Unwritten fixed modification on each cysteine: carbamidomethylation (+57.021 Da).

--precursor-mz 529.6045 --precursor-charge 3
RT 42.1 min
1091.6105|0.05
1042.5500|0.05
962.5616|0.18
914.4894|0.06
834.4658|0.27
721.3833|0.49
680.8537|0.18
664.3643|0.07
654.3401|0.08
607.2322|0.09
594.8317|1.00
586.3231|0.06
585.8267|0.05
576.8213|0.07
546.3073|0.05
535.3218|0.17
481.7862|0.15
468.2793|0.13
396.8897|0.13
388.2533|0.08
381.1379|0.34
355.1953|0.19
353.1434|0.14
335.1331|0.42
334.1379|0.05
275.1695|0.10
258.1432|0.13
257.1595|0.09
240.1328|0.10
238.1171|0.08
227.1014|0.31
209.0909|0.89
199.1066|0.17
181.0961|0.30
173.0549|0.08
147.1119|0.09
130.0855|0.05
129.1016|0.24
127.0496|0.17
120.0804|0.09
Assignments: 120.0804: F immonium; 129.1016: y1-H2O; 130.0855: y1-NH3; 147.1119: y1; 173.0549: int. GD; 199.1066: a2; 209.0909: b2-H2O; 227.1014: b2; 257.1595: y2-H2O; 258.1432: y2-NH3; 275.1695: y2; 334.1379: int. GEF; 355.1953: int. PEK; 381.1379: b4-H2O; 388.2533: y3; 468.2793: int. PEKL; 481.7862: y8^2; 535.3218: y4; 546.3073: y9^2; 585.8267: y10-H2O^2; 586.3231: y10-NH3^2; 594.8317: y10^2; 607.2322: b6-H2O; 654.3401: int. PEKLGE; 664.3643: y5; 680.8537: y12^2; 721.3833: y6; 834.4658: y7; 962.5616: y8; 1091.6105: y9
Best match: EPGDPEKLGEFLQK (0.99)
Modified residues: none; Chemical formula: C71H111N17O24; Calculated mass: 1585.7988 Da; Error: -4.5 ppm; Backbone bonds with an ion: 11 of 13; Protein match: E3 ubiquitin-protein ligase PHF7 (PHF7, Q9BWX1); Measured neutral mass: 1585.792 Da

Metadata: Sample origin: Homo sapiens. The protease used was trypsin. These are HCD spectra.